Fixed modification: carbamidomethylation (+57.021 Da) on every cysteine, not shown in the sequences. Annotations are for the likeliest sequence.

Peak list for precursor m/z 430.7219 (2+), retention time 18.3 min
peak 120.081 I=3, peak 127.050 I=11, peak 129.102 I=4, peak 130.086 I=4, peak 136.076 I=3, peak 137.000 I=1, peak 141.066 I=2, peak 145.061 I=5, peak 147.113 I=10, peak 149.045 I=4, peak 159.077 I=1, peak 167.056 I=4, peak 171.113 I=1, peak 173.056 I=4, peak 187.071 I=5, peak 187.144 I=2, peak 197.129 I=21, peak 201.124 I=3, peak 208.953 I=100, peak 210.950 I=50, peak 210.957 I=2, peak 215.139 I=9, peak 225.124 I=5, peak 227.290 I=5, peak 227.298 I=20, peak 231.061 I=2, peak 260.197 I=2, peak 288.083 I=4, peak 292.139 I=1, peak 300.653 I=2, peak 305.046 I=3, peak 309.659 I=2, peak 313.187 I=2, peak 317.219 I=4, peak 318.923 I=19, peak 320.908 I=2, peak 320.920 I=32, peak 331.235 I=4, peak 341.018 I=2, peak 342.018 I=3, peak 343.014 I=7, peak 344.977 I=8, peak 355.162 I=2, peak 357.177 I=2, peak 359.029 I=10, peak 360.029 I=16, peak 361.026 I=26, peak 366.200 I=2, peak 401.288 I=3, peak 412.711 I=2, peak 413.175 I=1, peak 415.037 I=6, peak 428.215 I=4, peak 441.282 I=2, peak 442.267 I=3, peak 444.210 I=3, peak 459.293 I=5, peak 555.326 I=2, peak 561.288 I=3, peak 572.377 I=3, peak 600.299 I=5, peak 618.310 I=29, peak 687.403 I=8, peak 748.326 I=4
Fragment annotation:
129.102 → y1-H2O
130.086 → y1-NH3
147.113 → y1
215.139 → a2
225.124 → b2-H2O
260.197 → y2
300.653 → y6-H2O 2+
309.659 → y6 2+
317.219 → y3
366.200 → y7 2+
561.288 → y5
600.299 → y6-H2O
618.310 → y6
Top hit: ELGEDGLK
Confidence: 90%
Next best: none found
PTMs: none
Calculated mass: 859.4287 Da
Share of listed intensity explained: 15%
Cleavages seen: 6 of 7
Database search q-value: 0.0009
From protein: Aldehyde dehydrogenase X, mitochondrial (ALDH1B1, P30837)
Protein positions: 493-500
Stretches of unproven order: E4-D5
Another precursor seems to contribute: GDDLQAIK (2+), giving b2 173.056, b3 288.083, y3 331.235, y4 459.293, y5 572.377, y6 687.403

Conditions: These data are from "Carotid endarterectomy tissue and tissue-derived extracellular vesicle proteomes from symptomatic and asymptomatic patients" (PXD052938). The material is from Homo sapiens. Digestion of the proteins employed trypsin. Instrument: Orbitrap Exploris 480, HCD.